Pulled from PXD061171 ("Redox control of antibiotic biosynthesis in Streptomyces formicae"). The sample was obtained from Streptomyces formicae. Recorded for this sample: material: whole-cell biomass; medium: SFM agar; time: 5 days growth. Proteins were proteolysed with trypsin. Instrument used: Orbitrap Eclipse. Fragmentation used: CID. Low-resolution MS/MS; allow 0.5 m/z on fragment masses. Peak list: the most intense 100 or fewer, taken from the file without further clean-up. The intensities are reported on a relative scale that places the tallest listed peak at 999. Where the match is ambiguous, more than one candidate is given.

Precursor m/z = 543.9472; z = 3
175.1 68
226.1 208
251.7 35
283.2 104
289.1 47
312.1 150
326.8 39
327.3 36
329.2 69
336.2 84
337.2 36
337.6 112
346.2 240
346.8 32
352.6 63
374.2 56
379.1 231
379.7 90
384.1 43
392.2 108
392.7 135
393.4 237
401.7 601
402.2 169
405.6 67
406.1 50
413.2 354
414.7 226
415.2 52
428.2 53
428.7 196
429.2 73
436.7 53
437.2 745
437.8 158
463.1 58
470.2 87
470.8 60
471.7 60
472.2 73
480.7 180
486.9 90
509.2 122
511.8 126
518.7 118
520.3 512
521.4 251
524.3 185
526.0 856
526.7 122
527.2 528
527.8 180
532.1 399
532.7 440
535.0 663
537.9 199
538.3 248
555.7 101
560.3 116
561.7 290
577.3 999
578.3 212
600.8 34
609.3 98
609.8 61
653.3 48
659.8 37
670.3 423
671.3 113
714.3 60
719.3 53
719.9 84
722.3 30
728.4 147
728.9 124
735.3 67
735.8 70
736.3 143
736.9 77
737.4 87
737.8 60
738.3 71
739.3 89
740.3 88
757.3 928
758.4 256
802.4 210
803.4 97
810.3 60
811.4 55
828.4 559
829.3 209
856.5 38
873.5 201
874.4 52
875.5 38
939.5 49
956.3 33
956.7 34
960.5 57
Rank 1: [+304.2071]-SQGPQASQETHR, confident, 99%
Modifications: a TMTpro tag on the N-terminus
Elemental formula: C60[13C]7H109N21[15N]2O24
Calculated monoisotopic mass: 1628.8191 Da
Precursor mass error: +0.4 ppm
Intensity explained: 49%
Cleavages seen: 9 of 11
From protein: Multi-component regulatory system-11 (KY5_1132c, A0A291Q312)
Location: 17-28
Observed mass: 1628.820 Da
Order not shown by the fragments: P4-Q5, Q8-E9
Annotation: 175.1 (y1), 312.1 (y2), 413.2 (y3), 670.3 (y5), 757.3 (y6), 379.1 (y6^2+), 828.4 (y7), 414.7 (y7^2+), 527.2 (y9^2+), 555.7 (y10^2+), 392.2 (b1), 520.3 (b2), 577.3 (b3), 802.4 (b5), 873.5 (b6), 437.2 (b6^2+), 960.5 (b7), 480.7 (b7^2+), 609.3 (b9^2+), 659.8 (b10^2+), 728.4 (b11^2+), 524.3 (y4-H2O), 653.3 (y5-NH3), 560.3 (b3-NH3), 856.5 (b6-NH3), 538.3 (prec-H2O^3+), 578.3 (b3 M+1), 671.3 (y5 M+1), 758.4 (y6 M+1), 803.4 (b5 M+1), 829.3 (y7 M+1), 874.4 (b6 M+1)